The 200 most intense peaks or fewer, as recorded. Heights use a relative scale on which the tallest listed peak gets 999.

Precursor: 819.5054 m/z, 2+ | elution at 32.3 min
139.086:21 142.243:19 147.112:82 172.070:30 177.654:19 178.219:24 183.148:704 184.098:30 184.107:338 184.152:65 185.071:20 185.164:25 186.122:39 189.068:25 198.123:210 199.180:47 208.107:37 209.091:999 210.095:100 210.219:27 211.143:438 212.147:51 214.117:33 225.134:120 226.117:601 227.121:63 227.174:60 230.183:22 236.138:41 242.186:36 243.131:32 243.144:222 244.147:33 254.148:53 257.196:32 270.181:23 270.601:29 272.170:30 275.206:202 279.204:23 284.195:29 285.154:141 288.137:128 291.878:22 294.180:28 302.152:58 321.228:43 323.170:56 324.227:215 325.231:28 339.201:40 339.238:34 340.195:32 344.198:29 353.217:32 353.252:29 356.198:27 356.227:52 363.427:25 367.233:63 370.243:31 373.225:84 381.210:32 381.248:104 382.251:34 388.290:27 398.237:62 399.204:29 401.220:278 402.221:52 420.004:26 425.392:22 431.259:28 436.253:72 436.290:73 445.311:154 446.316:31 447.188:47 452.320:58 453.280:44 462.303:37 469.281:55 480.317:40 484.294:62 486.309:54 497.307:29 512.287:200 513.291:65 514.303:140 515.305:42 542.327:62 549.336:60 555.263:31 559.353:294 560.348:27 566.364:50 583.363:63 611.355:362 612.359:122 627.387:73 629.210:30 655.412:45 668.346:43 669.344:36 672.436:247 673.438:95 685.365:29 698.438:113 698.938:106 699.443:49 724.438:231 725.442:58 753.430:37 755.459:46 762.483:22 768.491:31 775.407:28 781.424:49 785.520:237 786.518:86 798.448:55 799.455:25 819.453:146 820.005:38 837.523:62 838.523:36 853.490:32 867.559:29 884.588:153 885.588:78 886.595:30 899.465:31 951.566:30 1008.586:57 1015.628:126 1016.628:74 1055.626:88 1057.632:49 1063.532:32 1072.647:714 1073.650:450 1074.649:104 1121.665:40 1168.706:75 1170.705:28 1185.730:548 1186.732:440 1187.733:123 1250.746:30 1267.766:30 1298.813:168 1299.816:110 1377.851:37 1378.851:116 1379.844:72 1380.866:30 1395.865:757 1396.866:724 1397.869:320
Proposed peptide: NKPILGMVIINGLKK, 99%
Modifications: none; Elemental formula: C75H136N20O18S; Calculated mass: 1637.0062 Da; Intensity explained: 71%; Bond coverage: 14 of 14; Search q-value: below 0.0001; Protein match: DUF2147 domain-containing protein (Fjoh_3486, A5FE62); Organism: Flavobacterium johnsoniae; Order not shown by the fragments: none
Labelled peaks: 147.112 y1, 172.070 internal NG, 183.148 internal PI-CO, 184.152 internal PI-CO iso1, 189.068 internal GM, 199.180 internal IL-CO, 211.143 internal PI, 212.147 internal PI iso1, 225.134 b2-H2O, 226.117 b2-NH3, 227.121 b2-NH3 iso1, 227.174 internal IL, 242.186 internal LK, 243.144 b2, 244.147 b2 iso1, 257.196 y2-H2O, 275.206 y2, 284.195 internal ILG, 285.154 internal ING, 288.137 internal GMV, 302.152 internal LGM, 323.170 b3-NH3, 324.227 internal PIL, 325.231 internal PIL iso1, 339.238 internal KPI, 340.195 b3, 344.198 internal MVI, 381.248 internal PILG, 382.251 internal PILG iso1, 388.290 y3, 398.237 internal IING, 401.220 internal LGMV, 402.221 internal LGMV iso1, 436.253 b4-NH3, 445.311 y4, 446.316 y4 iso1, 452.320 internal KPIL, 453.280 b4, 512.287 internal PILGM, 513.291 internal PILGM iso1, 542.327 y5-NH3, 549.336 b5-NH3, 559.353 y5, 566.364 b5, 611.355 internal PILGMV, 612.359 internal PILGMV iso1, 655.412 y6-NH3, 672.436 y6, 673.438 y6 iso1, 698.438 y13^2, 698.938 y13^2 iso1, 699.443 y13^2 iso2, 762.483 y14^2, 768.491 y7-NH3, 785.520 y7, 786.518 y7 iso1, 853.490 b8, 867.559 y8-NH3, 884.588 y8, 885.588 y8 iso1, 886.595 y8 iso2, 1015.628 y9, 1016.628 y9 iso1, 1055.626 y10-NH3, 1072.647 y10, 1073.650 y10 iso1, 1074.649 y10 iso2, 1168.706 y11-NH3, 1185.730 y11, 1186.732 y11 iso1, 1187.733 y11 iso2, 1298.813 y12, 1299.816 y12 iso1, 1378.851 y13-NH3, 1379.844 y13-NH3 iso1, 1395.865 y13, 1396.866 y13 iso1, 1397.869 y13 iso2

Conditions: Source organism: Flavobacterium johnsoniae UW101. Conditions of this sample: strain: UW101; material: soluble fraction; extract: SDS-PAGE gel bands, trypsin digest. The digestion used trypsin. Data were collected on Orbitrap Fusion Lumos.